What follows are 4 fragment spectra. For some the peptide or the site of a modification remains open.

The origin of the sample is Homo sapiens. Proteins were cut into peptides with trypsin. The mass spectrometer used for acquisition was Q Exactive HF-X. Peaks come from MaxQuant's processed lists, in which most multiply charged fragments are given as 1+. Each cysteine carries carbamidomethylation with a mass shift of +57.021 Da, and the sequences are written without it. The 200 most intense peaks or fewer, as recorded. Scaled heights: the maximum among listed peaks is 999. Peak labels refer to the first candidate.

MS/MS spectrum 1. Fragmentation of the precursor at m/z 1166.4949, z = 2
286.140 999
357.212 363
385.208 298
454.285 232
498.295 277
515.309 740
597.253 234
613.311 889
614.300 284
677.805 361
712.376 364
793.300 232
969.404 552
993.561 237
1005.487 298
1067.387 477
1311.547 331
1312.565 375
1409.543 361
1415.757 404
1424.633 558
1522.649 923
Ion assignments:
286.140 b3
357.212 a4
385.208 b4
498.295 b5
613.311 b6
712.376 b7
1067.387 y9-H3PO4
1409.543 y12-H3PO4
1522.649 y13-H3PO4
Best candidate: VADVLDVLNEVDEYS(ph)GSS(ph)EK(+4)
Conf.: 0.30
Other possibilities: VADVLDVLNEVDEYS(ph)GS(ph)SEK(+4) (0.25); VADVLDVLNEVDEYSGS(ph)S(ph)EK(+4) (0.15); VADVLDVLNEVDEY(ph)SGSS(ph)EK(+4) (0.10); something unlisted (0.20)

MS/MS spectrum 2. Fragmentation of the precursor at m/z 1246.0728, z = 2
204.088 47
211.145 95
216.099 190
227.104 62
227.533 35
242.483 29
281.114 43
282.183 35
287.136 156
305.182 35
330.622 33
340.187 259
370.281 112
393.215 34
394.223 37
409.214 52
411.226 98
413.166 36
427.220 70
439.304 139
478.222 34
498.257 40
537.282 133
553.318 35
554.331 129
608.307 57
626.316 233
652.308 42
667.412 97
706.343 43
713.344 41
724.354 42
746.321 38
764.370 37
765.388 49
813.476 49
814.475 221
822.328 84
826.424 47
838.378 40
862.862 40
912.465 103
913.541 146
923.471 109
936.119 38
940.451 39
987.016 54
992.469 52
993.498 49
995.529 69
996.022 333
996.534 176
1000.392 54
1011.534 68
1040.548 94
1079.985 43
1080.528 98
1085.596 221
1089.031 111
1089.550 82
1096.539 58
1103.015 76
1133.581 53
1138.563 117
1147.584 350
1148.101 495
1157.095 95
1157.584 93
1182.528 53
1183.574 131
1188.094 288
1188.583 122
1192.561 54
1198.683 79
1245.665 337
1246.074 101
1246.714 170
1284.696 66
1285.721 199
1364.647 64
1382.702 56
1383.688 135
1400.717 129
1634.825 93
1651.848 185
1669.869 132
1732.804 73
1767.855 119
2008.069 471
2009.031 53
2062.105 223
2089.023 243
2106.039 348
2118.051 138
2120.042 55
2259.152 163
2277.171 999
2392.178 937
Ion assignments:
216.099 b2
282.183 internal-APL
287.136 b3
340.187 internal-PLE
370.281 y3
411.226 internal-APLE
427.220 internal-PLES
439.304 y4-H3PO4
537.282 y4
554.331 y5-H3PO4
608.307 b6-H2O
626.316 b6
652.308 y5
667.412 y6-H3PO4
713.344 b7
765.388 y6
814.475 y7-H3PO4
912.465 y7
913.541 y8-H3PO4
993.498 y8-H2O
1011.534 y8
1085.596 y10-H3PO4
1089.550 y20-H3PO4++
1103.015 y19++
1183.574 y10
1198.683 y11-H3PO4
1246.074 p++
1285.721 y12-H3PO4
1383.688 y12
1400.717 y13-H3PO4
1767.855 y16-H3PO4
Best candidate: SQAPLESS(ph)LDSLGDVFLDS(ph)GR(+6)K(+4)
Conf.: 0.85
Other possibilities: SQAPLES(ph)SLDSLGDVFLDS(ph)GR(+6)K(+4) (0.15)
PTMs: phosphorylation on S8, phosphorylation on S19, a heavy SILAC label on R21 and a SILAC label on K22
Calculated mass: 2490.1326 Da
Precursor error: -0.6 ppm
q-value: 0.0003
Organism: Homo sapiens

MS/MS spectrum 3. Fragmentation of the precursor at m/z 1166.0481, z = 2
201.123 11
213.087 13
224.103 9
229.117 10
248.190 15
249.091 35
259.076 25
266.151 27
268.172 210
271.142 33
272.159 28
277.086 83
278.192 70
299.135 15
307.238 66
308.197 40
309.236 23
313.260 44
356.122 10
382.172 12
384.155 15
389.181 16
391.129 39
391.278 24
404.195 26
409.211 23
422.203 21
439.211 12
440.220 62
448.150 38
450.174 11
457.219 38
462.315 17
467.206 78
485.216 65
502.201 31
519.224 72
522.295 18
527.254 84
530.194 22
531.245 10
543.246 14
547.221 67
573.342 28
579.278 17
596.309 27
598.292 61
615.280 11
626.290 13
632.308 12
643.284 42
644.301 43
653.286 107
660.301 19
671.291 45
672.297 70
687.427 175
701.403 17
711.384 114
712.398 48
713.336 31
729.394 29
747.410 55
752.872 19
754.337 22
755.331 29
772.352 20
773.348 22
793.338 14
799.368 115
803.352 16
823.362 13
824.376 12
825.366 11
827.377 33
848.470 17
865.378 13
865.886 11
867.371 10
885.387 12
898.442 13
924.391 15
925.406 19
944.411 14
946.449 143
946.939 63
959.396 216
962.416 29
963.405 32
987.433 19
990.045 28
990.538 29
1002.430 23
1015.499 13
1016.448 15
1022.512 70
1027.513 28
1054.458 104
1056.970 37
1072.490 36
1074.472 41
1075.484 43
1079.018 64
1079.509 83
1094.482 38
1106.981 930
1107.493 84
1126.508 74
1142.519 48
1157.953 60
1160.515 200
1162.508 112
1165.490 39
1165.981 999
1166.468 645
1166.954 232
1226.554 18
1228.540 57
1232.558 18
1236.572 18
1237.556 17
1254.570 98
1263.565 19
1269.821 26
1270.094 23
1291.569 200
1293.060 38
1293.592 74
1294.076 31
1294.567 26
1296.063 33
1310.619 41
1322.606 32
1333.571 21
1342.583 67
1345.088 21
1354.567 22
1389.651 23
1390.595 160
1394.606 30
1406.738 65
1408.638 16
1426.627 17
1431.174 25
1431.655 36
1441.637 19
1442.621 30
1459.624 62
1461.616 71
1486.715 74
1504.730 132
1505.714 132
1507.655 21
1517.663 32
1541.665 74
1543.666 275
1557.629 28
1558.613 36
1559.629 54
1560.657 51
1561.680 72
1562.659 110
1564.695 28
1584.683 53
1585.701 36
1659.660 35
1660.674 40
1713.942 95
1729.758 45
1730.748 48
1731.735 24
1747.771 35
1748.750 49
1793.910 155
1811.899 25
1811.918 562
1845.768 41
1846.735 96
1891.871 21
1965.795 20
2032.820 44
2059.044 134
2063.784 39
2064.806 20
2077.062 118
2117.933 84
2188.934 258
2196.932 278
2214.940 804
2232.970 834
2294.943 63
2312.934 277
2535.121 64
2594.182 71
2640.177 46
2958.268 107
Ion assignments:
278.192 y2
391.278 y3
422.203 b5-H2O
440.220 b5
462.315 y4
573.342 y5-NH3
687.427 y6
729.394 b8-H2O
747.410 b8
946.449 y18++
1022.512 y9
1079.018 y21++
1228.540 y11-H2O
1291.569 b14-H2O
1333.571 y12
1389.651 y14-H3PO4
1390.595 y13
1486.715 y15-H3PO4
1584.683 y15
1793.910 y18-H3PO4
1891.871 y18
2059.044 y21-H3PO4
Best candidate: SSPPAPPLPPGSGS(ph)PGT(ph)PQALPR(+6)
Conf.: 0.55
Other possibilities: SSPPAPPLPPGS(ph)GSPGT(ph)PQALPR(+6) (0.10); S(ph)SPPAPPLPPGSGSPGT(ph)PQALPR(+6) (0.10); something unlisted (0.25)

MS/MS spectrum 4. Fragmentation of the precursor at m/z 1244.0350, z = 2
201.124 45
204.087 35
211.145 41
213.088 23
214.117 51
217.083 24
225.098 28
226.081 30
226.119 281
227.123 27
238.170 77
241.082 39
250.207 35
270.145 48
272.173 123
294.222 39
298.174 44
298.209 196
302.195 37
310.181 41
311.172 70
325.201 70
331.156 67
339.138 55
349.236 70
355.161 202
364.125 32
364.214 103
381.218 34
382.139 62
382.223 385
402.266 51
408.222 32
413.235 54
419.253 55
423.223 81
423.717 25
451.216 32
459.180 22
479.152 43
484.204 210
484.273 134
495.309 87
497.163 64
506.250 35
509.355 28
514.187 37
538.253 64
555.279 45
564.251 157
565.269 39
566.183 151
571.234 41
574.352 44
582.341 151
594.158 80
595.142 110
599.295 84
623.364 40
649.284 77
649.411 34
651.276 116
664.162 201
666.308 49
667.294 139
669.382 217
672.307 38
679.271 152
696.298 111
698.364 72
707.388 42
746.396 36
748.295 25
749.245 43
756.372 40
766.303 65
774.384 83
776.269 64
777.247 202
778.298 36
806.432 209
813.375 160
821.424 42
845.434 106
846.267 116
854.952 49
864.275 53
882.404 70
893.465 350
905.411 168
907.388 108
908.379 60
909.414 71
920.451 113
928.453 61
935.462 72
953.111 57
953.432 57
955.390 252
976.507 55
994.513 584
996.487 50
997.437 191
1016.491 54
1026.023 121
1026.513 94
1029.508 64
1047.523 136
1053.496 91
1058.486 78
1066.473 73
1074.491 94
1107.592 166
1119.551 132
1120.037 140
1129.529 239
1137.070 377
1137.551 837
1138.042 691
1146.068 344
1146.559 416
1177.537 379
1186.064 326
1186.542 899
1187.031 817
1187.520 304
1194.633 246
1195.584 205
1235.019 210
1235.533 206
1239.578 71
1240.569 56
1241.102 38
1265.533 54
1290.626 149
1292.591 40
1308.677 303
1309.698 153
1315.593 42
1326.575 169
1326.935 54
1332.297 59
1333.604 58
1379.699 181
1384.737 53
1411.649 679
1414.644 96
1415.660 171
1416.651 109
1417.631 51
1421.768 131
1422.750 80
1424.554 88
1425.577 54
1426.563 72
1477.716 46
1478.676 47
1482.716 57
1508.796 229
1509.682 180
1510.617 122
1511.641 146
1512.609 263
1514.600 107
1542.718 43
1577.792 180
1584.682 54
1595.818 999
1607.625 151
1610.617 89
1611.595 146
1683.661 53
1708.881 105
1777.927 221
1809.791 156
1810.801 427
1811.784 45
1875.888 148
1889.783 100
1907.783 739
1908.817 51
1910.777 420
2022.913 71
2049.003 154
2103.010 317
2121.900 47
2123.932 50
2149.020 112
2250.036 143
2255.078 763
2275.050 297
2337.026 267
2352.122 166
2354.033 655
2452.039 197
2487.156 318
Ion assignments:
225.098 b2-H2O
226.081 b2-NH3
238.170 y2
325.201 y3
364.214 y4-H2O
382.223 y4
495.309 y5
514.187 b5-H3PO4
582.341 y6
594.158 b5-H2O
595.142 b5-NH3
669.382 y7
746.396 y15-NH3++
806.432 y8
854.952 y17++
893.465 y9
976.507 y10-H2O
994.513 y10
1107.592 y11
1194.633 y12
1235.019 p-H2O++
1308.677 y13
1421.768 y14
1508.796 y15
1577.792 y16-H2O
1595.818 y16
1708.881 y17
1777.927 y18-H3PO4
1875.888 y18
Best candidate: QNS(ph)SDS(ph)ISSLNSITSHSSIGSSK(+4)
Conf.: 0.60
Other possibilities: QNSS(ph)DS(ph)ISSLNSITSHSSIGSSK(+4) (0.25); QNS(ph)S(ph)DSISSLNSITSHSSIGSSK(+4) (0.05)
Organism: Homo sapiens